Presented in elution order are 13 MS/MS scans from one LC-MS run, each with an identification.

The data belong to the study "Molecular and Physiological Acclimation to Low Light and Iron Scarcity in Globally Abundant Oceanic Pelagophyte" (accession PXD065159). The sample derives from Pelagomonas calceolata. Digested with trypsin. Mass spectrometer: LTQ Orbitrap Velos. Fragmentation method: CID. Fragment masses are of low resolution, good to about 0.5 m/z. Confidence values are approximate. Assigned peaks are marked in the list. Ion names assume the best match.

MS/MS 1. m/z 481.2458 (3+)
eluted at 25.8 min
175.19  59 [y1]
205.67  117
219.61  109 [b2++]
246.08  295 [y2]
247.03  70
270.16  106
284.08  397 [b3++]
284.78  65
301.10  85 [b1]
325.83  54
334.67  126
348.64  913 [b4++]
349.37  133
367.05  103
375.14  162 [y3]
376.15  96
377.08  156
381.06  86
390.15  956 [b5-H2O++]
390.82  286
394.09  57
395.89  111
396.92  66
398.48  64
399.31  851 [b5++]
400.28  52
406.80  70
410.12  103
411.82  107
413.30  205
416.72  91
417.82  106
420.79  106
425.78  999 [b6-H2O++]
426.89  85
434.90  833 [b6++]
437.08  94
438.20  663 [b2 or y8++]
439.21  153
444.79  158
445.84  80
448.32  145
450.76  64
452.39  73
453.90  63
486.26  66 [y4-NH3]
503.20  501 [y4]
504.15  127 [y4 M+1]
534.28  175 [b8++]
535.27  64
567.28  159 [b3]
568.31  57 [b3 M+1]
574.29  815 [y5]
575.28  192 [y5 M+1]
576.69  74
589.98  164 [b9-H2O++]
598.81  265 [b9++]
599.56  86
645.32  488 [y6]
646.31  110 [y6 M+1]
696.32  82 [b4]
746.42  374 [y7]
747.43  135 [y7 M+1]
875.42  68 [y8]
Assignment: (tmt)-AHEETAAQEAR
Certainty: 99%
Modified residues: a TMT 6/10/11-plex tag on the N-terminus; Monoisotopic mass: 1440.7160 Da; Intensity explained: 73%; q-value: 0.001; Protein match: Coiled-coil domain-containing protein 40 (PECAL_4P16310, A0A8J2STC7); Organism: Pelagomonas calceolata

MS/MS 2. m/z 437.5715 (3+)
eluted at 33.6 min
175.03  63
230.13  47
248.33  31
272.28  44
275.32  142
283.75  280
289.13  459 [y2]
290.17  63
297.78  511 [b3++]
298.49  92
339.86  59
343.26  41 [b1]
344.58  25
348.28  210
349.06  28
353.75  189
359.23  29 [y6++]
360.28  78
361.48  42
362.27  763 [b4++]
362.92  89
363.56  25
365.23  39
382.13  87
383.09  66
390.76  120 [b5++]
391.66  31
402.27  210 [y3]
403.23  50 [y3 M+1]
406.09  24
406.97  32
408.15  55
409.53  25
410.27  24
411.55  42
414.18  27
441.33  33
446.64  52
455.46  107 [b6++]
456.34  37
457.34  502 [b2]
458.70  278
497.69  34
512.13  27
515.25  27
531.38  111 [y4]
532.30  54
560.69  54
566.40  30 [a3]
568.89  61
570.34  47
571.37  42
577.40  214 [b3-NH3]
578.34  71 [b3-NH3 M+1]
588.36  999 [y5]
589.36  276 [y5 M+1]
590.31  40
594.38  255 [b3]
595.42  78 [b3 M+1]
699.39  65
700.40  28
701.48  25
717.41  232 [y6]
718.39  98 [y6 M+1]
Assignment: (tmt)-INHEGEINR
Certainty: 99%
Modified residues: a TMT 6/10/11-plex tag on the N-terminus; Monoisotopic mass: 1309.6942 Da; Intensity explained: 64%; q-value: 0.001

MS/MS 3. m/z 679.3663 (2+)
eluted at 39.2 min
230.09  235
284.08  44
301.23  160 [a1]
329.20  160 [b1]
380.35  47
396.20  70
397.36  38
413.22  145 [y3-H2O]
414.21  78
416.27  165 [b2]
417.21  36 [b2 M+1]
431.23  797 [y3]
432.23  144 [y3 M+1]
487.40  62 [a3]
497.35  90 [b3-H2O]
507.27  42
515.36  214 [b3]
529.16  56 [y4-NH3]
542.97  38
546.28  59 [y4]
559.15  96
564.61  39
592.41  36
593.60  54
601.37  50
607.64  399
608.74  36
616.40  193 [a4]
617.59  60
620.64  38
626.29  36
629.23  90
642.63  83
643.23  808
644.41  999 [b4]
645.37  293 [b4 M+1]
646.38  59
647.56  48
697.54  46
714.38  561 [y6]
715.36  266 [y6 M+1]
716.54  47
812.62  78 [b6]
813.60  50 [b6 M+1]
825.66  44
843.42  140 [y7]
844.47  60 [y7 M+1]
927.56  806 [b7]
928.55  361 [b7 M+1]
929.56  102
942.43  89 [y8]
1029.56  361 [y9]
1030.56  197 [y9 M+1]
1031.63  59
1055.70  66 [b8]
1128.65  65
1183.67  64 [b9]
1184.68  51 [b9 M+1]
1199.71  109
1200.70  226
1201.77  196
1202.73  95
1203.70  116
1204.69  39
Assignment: (tmt)-VSVEPADQQR
Certainty: 99%
Modified residues: a TMT 6/10/11-plex tag on the N-terminus; Monoisotopic mass: 1356.7200 Da; Intensity explained: 65%; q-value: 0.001

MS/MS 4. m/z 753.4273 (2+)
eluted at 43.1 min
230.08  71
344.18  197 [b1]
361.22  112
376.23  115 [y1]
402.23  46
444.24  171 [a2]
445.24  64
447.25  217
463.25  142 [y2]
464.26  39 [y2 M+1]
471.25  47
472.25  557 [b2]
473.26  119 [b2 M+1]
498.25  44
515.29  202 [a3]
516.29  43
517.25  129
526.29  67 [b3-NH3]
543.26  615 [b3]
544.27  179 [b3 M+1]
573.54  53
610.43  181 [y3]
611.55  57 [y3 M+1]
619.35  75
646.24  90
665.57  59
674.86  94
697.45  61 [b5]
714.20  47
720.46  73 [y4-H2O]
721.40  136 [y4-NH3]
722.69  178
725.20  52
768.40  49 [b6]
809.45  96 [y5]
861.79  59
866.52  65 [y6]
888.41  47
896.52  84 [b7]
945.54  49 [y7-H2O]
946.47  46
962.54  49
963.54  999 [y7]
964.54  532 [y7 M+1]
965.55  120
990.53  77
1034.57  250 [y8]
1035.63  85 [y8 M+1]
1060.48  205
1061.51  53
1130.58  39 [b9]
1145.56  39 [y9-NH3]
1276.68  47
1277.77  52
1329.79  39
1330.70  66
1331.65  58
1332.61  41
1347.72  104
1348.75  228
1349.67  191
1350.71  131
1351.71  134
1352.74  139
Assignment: (tmt)-NQAPGAQFSK(tmt)
Certainty: 99%
Modified residues: a TMT 6/10/11-plex tag on the N-terminus and a TMT 6/10/11-plex tag on K10; Monoisotopic mass: 1504.8404 Da; Intensity explained: 61%; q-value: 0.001; Protein match: Uroporphyrinogen decarboxylase (URO-D) domain-containing protein (PCAL00307_LOCUS19654, A0A7S4EC73); Organism: Pelagomonas calceolata

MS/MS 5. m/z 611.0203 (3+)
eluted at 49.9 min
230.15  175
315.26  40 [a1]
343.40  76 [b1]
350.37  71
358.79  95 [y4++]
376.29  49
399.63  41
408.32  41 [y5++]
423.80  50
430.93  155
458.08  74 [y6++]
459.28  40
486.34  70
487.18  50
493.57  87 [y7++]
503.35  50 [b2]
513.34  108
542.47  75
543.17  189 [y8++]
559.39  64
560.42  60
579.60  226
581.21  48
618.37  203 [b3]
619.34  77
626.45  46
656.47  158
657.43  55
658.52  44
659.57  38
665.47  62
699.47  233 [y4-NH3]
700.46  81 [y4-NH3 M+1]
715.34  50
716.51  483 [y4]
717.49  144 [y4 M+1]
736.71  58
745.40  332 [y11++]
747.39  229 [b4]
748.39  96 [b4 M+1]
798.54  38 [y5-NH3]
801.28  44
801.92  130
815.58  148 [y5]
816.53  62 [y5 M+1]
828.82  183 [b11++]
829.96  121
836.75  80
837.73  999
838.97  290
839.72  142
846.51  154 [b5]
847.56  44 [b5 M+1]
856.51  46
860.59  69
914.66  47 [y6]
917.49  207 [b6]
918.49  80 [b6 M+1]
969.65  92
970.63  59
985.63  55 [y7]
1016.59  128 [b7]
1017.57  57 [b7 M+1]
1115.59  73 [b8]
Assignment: (tmt)-IC(cam)DEVAVVPSK(tmt)R
Certainty: 99%
Modified residues: a TMT 6/10/11-plex tag on the N-terminus, carbamidomethylation on C2 and a TMT 6/10/11-plex tag on K11; Monoisotopic mass: 1830.0439 Da; Intensity explained: 49%; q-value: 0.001; Protein match: 40S ribosomal protein S17 (PCAL00307_LOCUS113, A0A6S8QJP5); Organism: Pelagomonas calceolata

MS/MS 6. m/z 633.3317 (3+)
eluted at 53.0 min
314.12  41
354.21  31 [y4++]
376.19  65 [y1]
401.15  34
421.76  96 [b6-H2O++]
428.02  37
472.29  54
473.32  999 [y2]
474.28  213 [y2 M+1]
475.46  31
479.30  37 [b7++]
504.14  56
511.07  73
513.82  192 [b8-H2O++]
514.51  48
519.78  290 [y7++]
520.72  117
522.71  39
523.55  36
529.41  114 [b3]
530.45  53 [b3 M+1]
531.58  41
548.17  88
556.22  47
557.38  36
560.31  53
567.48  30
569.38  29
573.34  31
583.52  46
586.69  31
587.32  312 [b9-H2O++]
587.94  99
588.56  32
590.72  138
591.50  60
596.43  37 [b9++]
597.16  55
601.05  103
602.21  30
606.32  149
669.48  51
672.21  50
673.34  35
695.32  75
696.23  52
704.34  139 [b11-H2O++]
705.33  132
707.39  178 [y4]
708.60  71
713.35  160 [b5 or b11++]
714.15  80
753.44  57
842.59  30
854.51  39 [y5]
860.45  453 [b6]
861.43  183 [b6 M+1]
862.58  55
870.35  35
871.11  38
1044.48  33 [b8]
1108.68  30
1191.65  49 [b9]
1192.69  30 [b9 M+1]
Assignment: (tmt)-LDAPSM(ox)PSFSM(ox)PK(tmt)
Certainty: 99%
Modified residues: a TMT 6/10/11-plex tag on the N-terminus, oxidation on M6, oxidation on M11 and a TMT 6/10/11-plex tag on K13; Monoisotopic mass: 1896.9731 Da; Intensity explained: 60%; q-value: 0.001

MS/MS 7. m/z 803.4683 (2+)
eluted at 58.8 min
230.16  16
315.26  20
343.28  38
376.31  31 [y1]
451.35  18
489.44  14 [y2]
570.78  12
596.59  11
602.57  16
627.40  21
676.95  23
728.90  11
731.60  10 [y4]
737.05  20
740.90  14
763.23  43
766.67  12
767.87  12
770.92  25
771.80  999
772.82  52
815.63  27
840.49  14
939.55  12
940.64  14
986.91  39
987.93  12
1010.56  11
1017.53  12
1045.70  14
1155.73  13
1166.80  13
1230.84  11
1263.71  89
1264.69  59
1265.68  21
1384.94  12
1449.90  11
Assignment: (tmt)-M(ox)ALNEAELLK(tmt)
Certainty: 90%
Modified residues: a TMT 6/10/11-plex tag on the N-terminus, oxidation on M1 and a TMT 6/10/11-plex tag on K10; Monoisotopic mass: 1604.9213 Da; Intensity explained: 3%; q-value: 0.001

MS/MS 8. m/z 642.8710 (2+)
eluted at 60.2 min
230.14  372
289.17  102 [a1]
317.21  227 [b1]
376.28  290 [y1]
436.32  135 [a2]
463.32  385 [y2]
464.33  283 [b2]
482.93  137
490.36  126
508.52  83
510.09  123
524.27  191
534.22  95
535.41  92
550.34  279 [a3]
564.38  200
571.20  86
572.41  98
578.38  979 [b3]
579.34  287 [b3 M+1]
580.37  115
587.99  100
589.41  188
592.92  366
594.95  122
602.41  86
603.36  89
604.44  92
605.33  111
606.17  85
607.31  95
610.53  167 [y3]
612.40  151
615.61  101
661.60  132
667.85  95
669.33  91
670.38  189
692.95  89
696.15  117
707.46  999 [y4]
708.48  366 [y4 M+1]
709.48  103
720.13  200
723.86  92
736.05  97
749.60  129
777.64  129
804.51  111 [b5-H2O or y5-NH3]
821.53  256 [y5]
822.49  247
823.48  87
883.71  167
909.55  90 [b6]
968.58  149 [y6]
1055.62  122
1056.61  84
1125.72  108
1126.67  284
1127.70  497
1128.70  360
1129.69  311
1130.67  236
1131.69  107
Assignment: (tmt)-SFNPFSK(tmt)
Certainty: 99%
Modified residues: a TMT 6/10/11-plex tag on the N-terminus and a TMT 6/10/11-plex tag on K7; Monoisotopic mass: 1283.7280 Da; Intensity explained: 41%; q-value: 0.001

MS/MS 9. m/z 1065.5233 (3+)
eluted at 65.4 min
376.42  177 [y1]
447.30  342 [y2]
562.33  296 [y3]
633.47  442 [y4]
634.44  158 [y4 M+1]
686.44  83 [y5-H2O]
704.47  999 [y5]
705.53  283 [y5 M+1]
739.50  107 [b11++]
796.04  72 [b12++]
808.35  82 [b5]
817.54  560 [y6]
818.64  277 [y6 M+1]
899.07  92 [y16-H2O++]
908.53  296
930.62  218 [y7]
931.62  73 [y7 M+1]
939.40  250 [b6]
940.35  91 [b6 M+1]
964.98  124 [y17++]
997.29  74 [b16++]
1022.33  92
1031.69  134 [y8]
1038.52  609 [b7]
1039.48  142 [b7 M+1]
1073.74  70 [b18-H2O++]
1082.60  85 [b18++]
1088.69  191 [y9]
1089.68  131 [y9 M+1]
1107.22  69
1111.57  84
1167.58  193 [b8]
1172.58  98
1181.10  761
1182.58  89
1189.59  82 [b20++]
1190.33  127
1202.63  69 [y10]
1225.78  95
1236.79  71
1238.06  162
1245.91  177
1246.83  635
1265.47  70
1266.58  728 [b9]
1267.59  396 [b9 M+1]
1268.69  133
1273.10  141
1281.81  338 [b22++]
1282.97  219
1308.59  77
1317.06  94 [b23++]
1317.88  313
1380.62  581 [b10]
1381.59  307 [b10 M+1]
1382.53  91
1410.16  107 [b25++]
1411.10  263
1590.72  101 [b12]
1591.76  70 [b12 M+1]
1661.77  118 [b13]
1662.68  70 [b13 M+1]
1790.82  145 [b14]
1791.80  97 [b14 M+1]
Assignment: (tmt)-DSDC(cam)TMVEVNPLAEDSNGTLIAADAK(tmt)
Certainty: 99%
Modified residues: a TMT 6/10/11-plex tag on the N-terminus, carbamidomethylation on C4 and a TMT 6/10/11-plex tag on K26; Monoisotopic mass: 3193.5525 Da; Intensity explained: 70%; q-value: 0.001; Protein match: Succinate--CoA ligase [ADP-forming] subunit beta, mitochondrial (PECAL_6P07650, A0A8J2T0X3); Organism: Pelagomonas calceolata

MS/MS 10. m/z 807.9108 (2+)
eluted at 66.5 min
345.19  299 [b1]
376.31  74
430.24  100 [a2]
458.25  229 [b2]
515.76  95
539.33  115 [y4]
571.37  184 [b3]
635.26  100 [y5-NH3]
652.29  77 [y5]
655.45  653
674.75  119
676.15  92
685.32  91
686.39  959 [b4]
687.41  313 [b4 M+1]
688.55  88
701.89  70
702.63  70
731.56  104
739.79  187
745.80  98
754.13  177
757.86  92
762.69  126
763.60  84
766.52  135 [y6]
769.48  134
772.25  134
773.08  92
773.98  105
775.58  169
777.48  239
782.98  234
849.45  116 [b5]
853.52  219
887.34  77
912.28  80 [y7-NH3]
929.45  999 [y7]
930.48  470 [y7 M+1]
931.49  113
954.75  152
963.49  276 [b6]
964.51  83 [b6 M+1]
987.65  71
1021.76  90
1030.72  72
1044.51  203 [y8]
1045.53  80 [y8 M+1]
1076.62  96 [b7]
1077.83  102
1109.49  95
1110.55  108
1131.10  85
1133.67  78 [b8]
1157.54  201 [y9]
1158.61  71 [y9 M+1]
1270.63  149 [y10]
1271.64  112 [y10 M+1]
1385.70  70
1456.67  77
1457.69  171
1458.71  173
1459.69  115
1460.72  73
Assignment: (tmt)-DLIDYNLGC(cam)FR
Certainty: 99%
Modified residues: a TMT 6/10/11-plex tag on the N-terminus and carbamidomethylation on C9; Monoisotopic mass: 1613.8075 Da; Intensity explained: 52%; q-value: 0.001; Protein match: Ras-related GTP-binding protein (PECAL_6P02190, A0A8J2SWE5); Organism: Pelagomonas calceolata

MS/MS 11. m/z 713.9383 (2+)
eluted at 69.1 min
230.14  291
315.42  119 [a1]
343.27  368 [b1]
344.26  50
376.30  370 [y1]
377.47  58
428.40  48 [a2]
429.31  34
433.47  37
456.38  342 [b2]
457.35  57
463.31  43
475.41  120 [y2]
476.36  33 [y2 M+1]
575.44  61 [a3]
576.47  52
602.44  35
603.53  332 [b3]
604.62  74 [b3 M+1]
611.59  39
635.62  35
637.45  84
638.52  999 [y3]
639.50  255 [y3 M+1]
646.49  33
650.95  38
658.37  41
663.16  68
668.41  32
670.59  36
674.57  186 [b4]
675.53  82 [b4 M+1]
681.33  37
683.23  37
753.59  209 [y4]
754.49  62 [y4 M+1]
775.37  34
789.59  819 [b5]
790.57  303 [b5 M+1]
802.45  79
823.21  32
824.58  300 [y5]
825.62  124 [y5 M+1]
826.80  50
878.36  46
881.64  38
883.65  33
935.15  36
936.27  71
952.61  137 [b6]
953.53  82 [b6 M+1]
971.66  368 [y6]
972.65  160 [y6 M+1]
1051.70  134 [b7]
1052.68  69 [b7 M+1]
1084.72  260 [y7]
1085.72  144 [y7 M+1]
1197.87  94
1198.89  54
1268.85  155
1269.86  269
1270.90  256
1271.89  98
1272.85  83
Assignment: (tmt)-LLFADYVK(tmt)
Certainty: 99%
Modified residues: a TMT 6/10/11-plex tag on the N-terminus and a TMT 6/10/11-plex tag on K8; Monoisotopic mass: 1425.8637 Da; Intensity explained: 72%; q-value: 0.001

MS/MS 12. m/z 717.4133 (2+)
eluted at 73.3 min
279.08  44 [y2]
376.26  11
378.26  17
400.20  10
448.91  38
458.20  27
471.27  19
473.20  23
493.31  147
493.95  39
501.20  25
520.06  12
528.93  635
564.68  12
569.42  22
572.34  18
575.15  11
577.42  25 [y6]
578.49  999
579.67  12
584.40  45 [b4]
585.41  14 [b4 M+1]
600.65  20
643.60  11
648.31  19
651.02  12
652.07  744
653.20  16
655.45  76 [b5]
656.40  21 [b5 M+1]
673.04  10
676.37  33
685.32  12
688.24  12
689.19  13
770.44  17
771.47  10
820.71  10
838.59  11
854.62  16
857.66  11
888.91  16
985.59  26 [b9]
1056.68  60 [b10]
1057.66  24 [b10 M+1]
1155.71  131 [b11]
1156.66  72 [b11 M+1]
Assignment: (tmt)-AVALADSGAAVFI
Certainty: 90%
Modified residues: a TMT 6/10/11-plex tag on the N-terminus; Monoisotopic mass: 1432.8129 Da; Intensity explained: 15%; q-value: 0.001; Protein match: TAF6 C-terminal HEAT repeat domain-containing protein (PECAL_1P22970, A0A8J2SGR1); Organism: Pelagomonas calceolata

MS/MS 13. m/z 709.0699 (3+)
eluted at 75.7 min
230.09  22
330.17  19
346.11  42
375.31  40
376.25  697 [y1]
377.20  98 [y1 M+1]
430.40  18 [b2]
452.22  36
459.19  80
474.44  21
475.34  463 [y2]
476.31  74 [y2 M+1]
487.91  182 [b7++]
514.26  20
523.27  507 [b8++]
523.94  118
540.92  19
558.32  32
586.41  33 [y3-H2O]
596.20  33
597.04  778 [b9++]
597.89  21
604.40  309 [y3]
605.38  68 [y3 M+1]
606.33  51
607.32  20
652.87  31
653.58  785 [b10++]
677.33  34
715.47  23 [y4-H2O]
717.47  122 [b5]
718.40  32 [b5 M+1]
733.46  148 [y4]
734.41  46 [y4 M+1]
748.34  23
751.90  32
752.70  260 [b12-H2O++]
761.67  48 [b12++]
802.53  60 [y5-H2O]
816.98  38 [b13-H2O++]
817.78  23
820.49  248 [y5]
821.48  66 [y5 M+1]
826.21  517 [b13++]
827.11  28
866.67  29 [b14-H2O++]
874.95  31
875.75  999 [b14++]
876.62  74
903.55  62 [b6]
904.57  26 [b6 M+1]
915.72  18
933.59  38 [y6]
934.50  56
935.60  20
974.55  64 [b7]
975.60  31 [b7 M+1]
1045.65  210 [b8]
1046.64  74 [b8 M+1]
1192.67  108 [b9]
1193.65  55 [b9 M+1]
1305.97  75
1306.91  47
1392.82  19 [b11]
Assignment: (tmt)-SLSTVWAAFLSEEVK(tmt)
Certainty: 99%
Modified residues: a TMT 6/10/11-plex tag on the N-terminus and a TMT 6/10/11-plex tag on K15; Monoisotopic mass: 2124.1873 Da; Intensity explained: 87%; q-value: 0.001